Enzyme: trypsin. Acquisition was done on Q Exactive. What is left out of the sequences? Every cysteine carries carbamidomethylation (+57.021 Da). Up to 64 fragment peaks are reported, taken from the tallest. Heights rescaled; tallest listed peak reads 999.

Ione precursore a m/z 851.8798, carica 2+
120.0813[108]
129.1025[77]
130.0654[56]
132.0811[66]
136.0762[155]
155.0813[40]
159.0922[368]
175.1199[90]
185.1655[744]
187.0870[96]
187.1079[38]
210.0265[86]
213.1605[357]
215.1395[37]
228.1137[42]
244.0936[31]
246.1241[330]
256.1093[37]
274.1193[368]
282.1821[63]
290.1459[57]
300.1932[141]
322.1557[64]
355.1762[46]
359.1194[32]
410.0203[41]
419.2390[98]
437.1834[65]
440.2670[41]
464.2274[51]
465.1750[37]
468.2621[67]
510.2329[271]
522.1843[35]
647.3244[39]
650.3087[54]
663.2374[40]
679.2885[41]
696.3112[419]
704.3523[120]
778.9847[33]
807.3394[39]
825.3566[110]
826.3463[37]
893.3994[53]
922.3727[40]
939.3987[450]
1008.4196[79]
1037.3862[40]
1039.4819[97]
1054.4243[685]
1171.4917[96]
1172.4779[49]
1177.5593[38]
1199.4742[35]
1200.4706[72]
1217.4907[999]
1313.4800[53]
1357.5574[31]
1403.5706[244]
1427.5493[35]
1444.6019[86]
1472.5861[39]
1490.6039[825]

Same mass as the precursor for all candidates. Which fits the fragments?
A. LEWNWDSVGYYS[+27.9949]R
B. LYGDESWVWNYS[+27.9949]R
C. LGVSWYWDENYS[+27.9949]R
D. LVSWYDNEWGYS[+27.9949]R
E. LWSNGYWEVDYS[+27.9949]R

D
Matched fragment ions of the b and y series: 2 for A, 2 for B, 2 for C, 12 for D and 3 for E.

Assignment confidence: high, 90%
Identified fragments: 1217.4907 = y9 | 1490.6039 = y11 | 185.1655 = a2 | 1054.4243 = y8 | 939.3987 = y7 | 696.3112 = y5 | 159.0922 = immonium W | 274.1193 = internal-SW | 213.1605 = b2 | 246.1241 = internal-SW-CO | 510.2329 = y4 | 1403.5706 = y10 | 136.0762 = immonium Y | 300.1932 = b3 | 825.3566 = y6 | 175.1199 = y1 | 1200.4706 = y9-NH3 | 468.2621 = b4-H2O | 437.1834 = internal-SWY | 282.1821 = b3-H2O | 290.1459 = y2 | 679.2885 = y5-NH3 | 922.3727 = y7-NH3 | 807.3394 = y6-H2O | 1472.5861 = y11-H2O | 187.1079 = internal-VS | 465.1750 = internal-WYD | 256.1093 = internal-SW-H2O | 522.1843 = internal-YDNE | 1199.4742 = y9-H2O | 359.1194 = internal-DNE | 244.0936 = internal-NE